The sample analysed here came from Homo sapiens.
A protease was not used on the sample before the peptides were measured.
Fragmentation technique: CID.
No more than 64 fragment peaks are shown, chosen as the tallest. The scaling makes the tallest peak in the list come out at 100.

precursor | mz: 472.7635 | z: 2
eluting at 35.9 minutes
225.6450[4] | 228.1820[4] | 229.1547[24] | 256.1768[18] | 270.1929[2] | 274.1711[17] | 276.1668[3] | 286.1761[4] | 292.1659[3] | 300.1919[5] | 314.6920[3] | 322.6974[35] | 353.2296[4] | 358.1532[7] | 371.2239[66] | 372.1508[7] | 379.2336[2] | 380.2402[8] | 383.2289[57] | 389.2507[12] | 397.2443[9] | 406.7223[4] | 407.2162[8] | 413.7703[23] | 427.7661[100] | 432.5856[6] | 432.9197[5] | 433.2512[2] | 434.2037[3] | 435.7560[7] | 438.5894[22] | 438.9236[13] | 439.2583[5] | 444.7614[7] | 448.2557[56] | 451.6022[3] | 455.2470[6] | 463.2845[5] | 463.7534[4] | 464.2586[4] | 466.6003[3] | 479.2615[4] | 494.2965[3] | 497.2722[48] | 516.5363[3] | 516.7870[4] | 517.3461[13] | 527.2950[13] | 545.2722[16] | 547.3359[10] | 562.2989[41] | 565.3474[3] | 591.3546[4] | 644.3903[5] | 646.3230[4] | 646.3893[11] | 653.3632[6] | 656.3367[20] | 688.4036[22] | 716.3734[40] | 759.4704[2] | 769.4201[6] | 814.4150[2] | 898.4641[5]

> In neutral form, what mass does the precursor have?
Neutral mass: 943.512 Da; formula: (m/z − 1.00728) × 2.

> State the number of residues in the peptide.
The peptide is 9 residues long.

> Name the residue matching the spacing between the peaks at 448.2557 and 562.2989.
Observed difference: 114.0432. Matching residue: asparagine (N). Residue mass: 114.0429.

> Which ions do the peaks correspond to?
229.1547  y2
286.1761  y3
383.2289  y4
497.2722  y5
653.3632  y7
292.1659  b2
448.2557  b4
562.2989  b5
716.3734  b7
407.2162  b8 2+
545.2722  b5-NH3
434.2037  internal YGVN

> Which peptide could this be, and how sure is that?
KYGVNPGPI, probability 0.99
Likely also present: RVPPPPPIA, 2+, precursor 472.29. Ions: b2 256.1768, y3 300.1919, b3 353.2296, y4 397.2443, y5 494.2965, b5 547.3359, y6 591.3546, b6 644.3903, y7 688.4036